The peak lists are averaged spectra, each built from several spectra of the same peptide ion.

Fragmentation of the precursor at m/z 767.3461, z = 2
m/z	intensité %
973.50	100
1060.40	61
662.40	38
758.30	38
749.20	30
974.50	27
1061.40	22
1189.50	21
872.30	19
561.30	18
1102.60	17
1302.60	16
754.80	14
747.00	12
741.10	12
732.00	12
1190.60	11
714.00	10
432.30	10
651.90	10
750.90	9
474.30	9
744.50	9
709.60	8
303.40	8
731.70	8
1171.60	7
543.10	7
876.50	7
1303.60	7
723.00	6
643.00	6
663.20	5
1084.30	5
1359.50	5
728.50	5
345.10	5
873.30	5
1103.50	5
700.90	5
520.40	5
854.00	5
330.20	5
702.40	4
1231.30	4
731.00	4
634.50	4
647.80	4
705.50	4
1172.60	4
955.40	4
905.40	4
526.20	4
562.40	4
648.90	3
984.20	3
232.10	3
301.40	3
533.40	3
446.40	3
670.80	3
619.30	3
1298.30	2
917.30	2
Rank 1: AC(cam)LESPDVTEEQR, probability 99%
Molecular formula: C61H100N18O26S | Calculated mass: 1532.6777 Da | Bond coverage: 9 of 12 | From protein: Pumilio domain-containing protein P35G2.14 (SPBP35G2.14, Q9P789) | Residues: 901-913 | Protein's organism: Schizosaccharomyces pombe
Fragment annotation:
ion	m/z
y8	973.50
y9	1060.40
y5	662.40
precursor-H2O^2	758.30
y8 isotope	974.50
y9 isotope	1061.40
y10	1189.50
b8	872.30
b5 or y4	561.30
b10	1102.60
y11	1302.60
y12^2	732.00
y10 isotope	1190.60
y3	432.30
y11^2	651.90
b4	474.30
y6-NH3	744.50
y10-H2O	1171.60
y7	876.50
y11 isotope	1303.60
b12	1359.50
b3	345.10
b8 isotope	873.30
b10 isotope	1103.50
b2	232.10
a5	533.40
a4	446.40

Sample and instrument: Sample source (organism): Schizosaccharomyces pombe. Fragmentation = CID. Fragment tolerance: 0.5 m/z.